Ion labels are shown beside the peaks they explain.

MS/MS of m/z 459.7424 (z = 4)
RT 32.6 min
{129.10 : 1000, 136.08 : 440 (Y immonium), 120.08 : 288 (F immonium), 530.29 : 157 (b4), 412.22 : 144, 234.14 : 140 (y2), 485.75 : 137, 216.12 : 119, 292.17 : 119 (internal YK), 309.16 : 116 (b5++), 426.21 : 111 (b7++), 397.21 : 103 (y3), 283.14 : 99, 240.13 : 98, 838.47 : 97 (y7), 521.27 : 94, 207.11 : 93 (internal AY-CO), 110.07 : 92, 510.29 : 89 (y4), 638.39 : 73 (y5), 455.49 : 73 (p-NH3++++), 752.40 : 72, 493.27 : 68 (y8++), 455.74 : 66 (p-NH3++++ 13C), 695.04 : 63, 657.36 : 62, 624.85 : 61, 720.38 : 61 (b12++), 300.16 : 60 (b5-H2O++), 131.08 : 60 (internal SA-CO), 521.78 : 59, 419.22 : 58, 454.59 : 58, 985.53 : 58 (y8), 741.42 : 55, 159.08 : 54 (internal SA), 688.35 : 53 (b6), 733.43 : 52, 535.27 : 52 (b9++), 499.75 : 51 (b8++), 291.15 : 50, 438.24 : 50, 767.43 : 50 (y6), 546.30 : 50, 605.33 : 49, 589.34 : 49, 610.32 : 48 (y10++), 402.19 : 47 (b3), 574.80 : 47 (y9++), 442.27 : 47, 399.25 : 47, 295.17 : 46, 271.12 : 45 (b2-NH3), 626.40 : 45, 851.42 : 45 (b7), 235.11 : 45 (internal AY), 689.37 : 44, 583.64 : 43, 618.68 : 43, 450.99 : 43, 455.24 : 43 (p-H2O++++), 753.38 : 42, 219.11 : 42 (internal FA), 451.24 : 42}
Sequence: MRNKSAYFAEKLYKS, probability 0.99
PTMs: none
Monoisotopic mass: 1834.9400 Da
Mass error: +0.3 ppm
Organism: Homo sapiens

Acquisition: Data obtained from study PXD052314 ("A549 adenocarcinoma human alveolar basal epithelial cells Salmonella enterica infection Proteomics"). Species in the dataset: Escherichia coli and Homo sapiens. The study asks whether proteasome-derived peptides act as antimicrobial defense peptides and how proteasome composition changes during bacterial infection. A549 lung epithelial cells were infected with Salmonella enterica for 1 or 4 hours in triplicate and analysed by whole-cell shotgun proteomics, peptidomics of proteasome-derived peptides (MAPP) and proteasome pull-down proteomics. Sample details: strain: A549; material: cells. The peptides were measured without protease digestion. Spectra from Orbitrap Exploris 480, fragmentation method HCD.